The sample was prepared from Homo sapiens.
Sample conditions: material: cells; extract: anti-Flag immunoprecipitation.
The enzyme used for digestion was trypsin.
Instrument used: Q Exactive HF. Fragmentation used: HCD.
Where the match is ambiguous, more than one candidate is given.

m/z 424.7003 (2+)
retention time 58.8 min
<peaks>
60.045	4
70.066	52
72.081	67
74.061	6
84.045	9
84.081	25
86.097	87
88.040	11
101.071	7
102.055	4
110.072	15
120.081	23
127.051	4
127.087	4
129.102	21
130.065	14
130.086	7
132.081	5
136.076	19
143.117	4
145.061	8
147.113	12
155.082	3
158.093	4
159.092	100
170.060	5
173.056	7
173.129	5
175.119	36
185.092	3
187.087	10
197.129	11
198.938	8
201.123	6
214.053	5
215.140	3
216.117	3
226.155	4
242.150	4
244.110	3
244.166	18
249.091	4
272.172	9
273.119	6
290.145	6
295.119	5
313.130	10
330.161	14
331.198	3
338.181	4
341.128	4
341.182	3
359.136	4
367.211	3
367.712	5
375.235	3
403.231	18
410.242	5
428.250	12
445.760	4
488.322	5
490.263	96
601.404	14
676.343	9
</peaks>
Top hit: DGWSLDR
Probability correct: 0.99
Chemical formula: C36H53N11O13; Mass error: +4.3 ppm; Share of listed intensity explained: 48%; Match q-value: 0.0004; Protein match: RNA-binding protein 15 (RBM15, Q96T37); Protein positions: 619-625; Order not fixed by the main ion series: D1-G2
Annotated peaks: y1 175.119; y2 290.145; y3 403.231; y4 490.263; y5 676.343; b2 173.056; b3 359.136; y1-NH3 158.093; y2-NH3 273.119; y5-NH3^2 330.161; b3-H2O 341.128; a1 88.040; a2 145.061; internal-SL-CO 173.129; internal-SL 201.123; internal-GW 244.110; imm. S 60.045; imm. L/I 86.097; imm. W 159.092